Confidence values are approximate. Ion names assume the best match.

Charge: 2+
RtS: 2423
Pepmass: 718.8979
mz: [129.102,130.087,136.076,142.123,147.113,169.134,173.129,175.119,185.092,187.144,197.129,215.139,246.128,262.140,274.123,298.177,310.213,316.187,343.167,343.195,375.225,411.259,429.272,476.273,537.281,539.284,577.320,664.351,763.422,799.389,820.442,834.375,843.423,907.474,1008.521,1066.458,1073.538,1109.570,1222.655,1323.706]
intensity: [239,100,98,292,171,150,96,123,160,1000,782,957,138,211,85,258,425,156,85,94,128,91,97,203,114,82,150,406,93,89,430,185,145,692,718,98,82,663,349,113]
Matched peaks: 129.102 is y1-H2O | 130.087 is y1-NH3 | 147.113 is y1 | 187.144 is a2 | 197.129 is b2-H2O | 215.139 is b2 | 262.140 is y2 | 298.177 is internal-TLT-H2O | 310.213 is b3-H2O | 316.187 is internal-TLT | 375.225 is y3 | 411.259 is b4-H2O | 429.272 is b4 | 476.273 is y4 | 577.320 is y5 | 664.351 is y6 | 763.422 is y7 | 820.442 is y8 | 907.474 is y9 | 1008.521 is y10 | 1109.570 is y11 | 1222.655 is y12 | 1323.706 is y13
Possible peptides: {"ITLTTSGVSTTLDK": "99%"}
Mods: none
Formula: C61H109N15O24
Theoretical neutral mass: 1435.7770 Da
Intensity explained: 80%
Bond coverage: 13 of 13
Precursor neutral mass: 1435.781 Da

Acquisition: The digesting enzyme was trypsin. Peptide fragmentation: HCD.